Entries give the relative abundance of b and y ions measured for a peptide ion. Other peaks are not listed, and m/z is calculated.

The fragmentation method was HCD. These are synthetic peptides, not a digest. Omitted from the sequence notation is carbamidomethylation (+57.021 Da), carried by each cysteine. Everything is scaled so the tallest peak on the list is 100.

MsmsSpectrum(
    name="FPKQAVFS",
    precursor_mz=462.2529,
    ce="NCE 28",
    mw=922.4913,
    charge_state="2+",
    x=np.array([818.456, 776.430, 679.377, 671.388, 572.319, 388.719, 373.223, 336.197, 286.663, 253.118, 245.128, 106.050]),
    int=np.array([14, 11, 9, 100, 32, 11, 9, 10, 6, 62, 7, 20]),
    label=["b7+", "y7+", "y6+", "b6+", "b5+", "y7++", "b3+", "b6++", "b5++", "y2+", "b2+", "y1+"]
)

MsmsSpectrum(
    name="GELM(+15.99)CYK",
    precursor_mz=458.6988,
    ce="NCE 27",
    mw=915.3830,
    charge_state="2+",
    x=np.array([730.326, 617.242, 470.207, 447.191, 365.667, 310.176, 309.125, 300.155, 187.071, 147.113]),
    int=np.array([100, 68, 40, 3, 56, 10, 3, 9, 52, 12]),
    label=["y5+", "y4+", "y3+", "b4+", "y5++", "y2+", "y4++", "b3+", "b2+", "y1+"]
)

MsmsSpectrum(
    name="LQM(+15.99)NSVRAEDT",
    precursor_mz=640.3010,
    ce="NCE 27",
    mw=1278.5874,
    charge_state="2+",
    x=np.array([1166.511, 1160.536, 1045.510, 1038.452, 916.467, 891.417, 845.430, 777.374, 690.342, 689.329, 591.273, 590.260, 583.759, 580.772, 523.258, 519.730, 503.228, 458.737, 435.172, 423.219, 389.185, 364.135, 242.150, 235.092, 120.066]),
    int=np.array([3, 3, 10, 100, 5, 34, 8, 17, 13, 3, 25, 4, 24, 31, 17, 11, 3, 3, 2, 2, 8, 2, 52, 11, 5]),
    label=["y10+", "b10+", "b9+", "y9+", "b8+", "y8+", "b7+", "y7+", "y6+", "b6+", "y5+", "b5+", "y10++", "b10++", "b9++", "y9++", "b4+", "b8++", "y4+", "b7++", "b3+", "y3+", "b2+", "y2+", "y1+"]
)

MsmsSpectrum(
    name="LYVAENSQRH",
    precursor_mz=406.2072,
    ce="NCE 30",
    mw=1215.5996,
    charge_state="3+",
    x=np.array([841.391, 770.354, 641.311, 552.265, 527.268, 470.733, 440.236, 421.199, 385.681, 321.159, 312.178, 277.155, 264.138, 156.077]),
    int=np.array([100, 62, 68, 11, 19, 62, 20, 98, 25, 19, 14, 32, 7, 36]),
    label=["y7+", "y6+", "y5+", "y9++", "y4+", "y8++", "y3+", "y7++", "y6++", "y5++", "y2+", "b2+", "y4++", "y1+"]
)

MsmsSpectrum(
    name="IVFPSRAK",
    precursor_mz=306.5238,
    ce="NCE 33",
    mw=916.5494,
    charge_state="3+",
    x=np.array([705.404, 558.336, 461.283, 374.251, 353.206, 279.672, 218.150, 213.160, 147.113]),
    int=np.array([4, 100, 43, 4, 2, 35, 2, 2, 3]),
    label=["y6+", "y5+", "y4+", "y3+", "y6++", "y5++", "y2+", "b2+", "y1+"]
)

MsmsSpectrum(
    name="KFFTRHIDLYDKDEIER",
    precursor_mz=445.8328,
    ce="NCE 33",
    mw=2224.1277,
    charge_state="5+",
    x=np.array([1067.500, 904.437, 789.410, 718.870, 680.388, 661.315, 650.662, 648.309, 601.639, 590.796, 579.825, 560.623, 546.288, 534.254, 524.287, 523.283, 465.769, 452.722, 423.239, 417.246, 409.227, 395.209, 349.191, 340.698, 304.162, 276.171, 273.154, 209.126, 175.119]),
    int=np.array([6, 25, 25, 5, 3, 100, 11, 20, 8, 25, 9, 3, 66, 92, 11, 52, 6, 69, 3, 61, 36, 47, 16, 3, 86, 3, 3, 3, 83]),
    label=["y8+", "y7+", "y6+", "b11++", "b5+", "y5+", "y15+++", "y10++", "y14+++", "y9++", "b9++", "b13+++", "y4+", "y8++", "b4+", "b8++", "b7++", "y7++", "b3+", "y3+", "b6++", "y6++", "b8+++", "b5++", "y2+", "b2+", "b6+++", "y3++", "y1+"]
)

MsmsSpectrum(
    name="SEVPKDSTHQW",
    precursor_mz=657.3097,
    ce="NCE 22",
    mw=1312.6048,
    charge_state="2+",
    x=np.array([998.469, 555.265, 549.272, 499.738, 217.082]),
    int=np.array([75, 100, 50, 100, 50]),
    label=["y8+", "b10++", "y9++", "y8++", "b2+"]
)

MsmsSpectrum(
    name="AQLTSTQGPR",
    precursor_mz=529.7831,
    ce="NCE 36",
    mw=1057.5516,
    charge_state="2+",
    x=np.array([859.463, 746.379, 645.331, 558.299, 457.252, 329.193, 313.187, 272.172, 200.103, 175.119]),
    int=np.array([100, 80, 39, 11, 7, 9, 6, 3, 73, 9]),
    label=["y8+", "y7+", "y6+", "y5+", "y4+", "y3+", "b3+", "y2+", "b2+", "y1+"]
)

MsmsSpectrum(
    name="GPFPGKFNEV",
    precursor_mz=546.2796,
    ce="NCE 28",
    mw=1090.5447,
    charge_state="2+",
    x=np.array([974.473, 937.478, 845.430, 790.409, 731.388, 693.357, 636.335, 508.240, 487.740, 469.243, 399.203, 395.708, 302.150, 155.081, 118.086]),
    int=np.array([6, 17, 4, 100, 1, 8, 2, 1, 3, 5, 1, 13, 22, 56, 4]),
    label=["b9+", "y8+", "b8+", "y7+", "b7+", "y6+", "y5+", "y4+", "b9++", "y8++", "b4+", "y7++", "b3+", "b2+", "y1+"]
)

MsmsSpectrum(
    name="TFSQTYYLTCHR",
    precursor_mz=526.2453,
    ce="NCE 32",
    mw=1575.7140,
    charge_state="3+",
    x=np.array([1113.515, 1012.467, 849.404, 738.340, 728.325, 686.340, 664.806, 573.256, 565.262, 557.261, 506.737, 472.209, 425.205, 343.674, 336.155, 312.178, 287.132, 249.123, 236.608, 175.119]),
    int=np.array([50, 50, 92, 9, 3, 100, 44, 98, 6, 27, 9, 38, 12, 4, 4, 15, 8, 36, 2, 26]),
    label=["y8+", "y7+", "y6+", "y11++", "b6+", "y5+", "y10++", "y4+", "b5+", "y8++", "y7++", "y3+", "y6++", "y5++", "b3+", "y2+", "y4++", "b2+", "y3++", "y1+"]
)

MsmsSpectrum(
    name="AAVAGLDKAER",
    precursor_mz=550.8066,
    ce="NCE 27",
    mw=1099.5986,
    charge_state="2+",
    x=np.array([958.532, 926.494, 859.463, 788.426, 731.405, 618.321, 598.320, 515.288, 503.294, 483.293, 479.769, 430.235, 394.717, 375.199, 370.208, 313.187, 304.162, 242.150, 175.119, 143.081]),
    int=np.array([16, 9, 80, 81, 16, 24, 5, 25, 17, 5, 100, 69, 18, 7, 6, 17, 3, 47, 11, 13]),
    label=["y9+", "b10+", "y8+", "y7+", "y6+", "y5+", "b7+", "y10++", "y4+", "b6+", "y9++", "y8++", "y7++", "y3+", "b5+", "b4+", "y2+", "b3+", "y1+", "b2+"]
)

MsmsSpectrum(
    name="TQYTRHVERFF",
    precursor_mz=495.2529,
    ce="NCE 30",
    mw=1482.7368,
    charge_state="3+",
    x=np.array([834.426, 787.385, 697.367, 691.852, 627.823, 598.298, 546.291, 495.767, 417.716, 394.196, 230.114]),
    int=np.array([2, 1, 5, 19, 100, 5, 15, 4, 2, 1, 14]),
    label=["y6+", "b6+", "y5+", "y10++", "y9++", "y4+", "y8++", "y7++", "y6++", "b6++", "b2+"]
)

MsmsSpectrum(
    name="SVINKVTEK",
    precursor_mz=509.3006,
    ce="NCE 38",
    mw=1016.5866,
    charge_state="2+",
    x=np.array([831.493, 718.409, 641.398, 604.366, 476.271, 416.250, 377.203, 359.708, 276.155, 187.108, 147.113]),
    int=np.array([100, 92, 6, 40, 45, 10, 71, 15, 17, 82, 59]),
    label=["y7+", "y6+", "b6+", "y5+", "y4+", "y7++", "y3+", "y6++", "y2+", "b2+", "y1+"]
)

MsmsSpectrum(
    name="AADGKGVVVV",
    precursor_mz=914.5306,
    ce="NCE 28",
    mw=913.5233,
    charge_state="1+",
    x=np.array([797.452, 772.456, 698.383, 657.429, 600.408, 599.315, 500.246, 443.225, 315.130]),
    int=np.array([74, 6, 100, 11, 6, 91, 26, 23, 6]),
    label=["b9+", "y8+", "b8+", "y7+", "y6+", "b7+", "b6+", "b5+", "b4+"]
)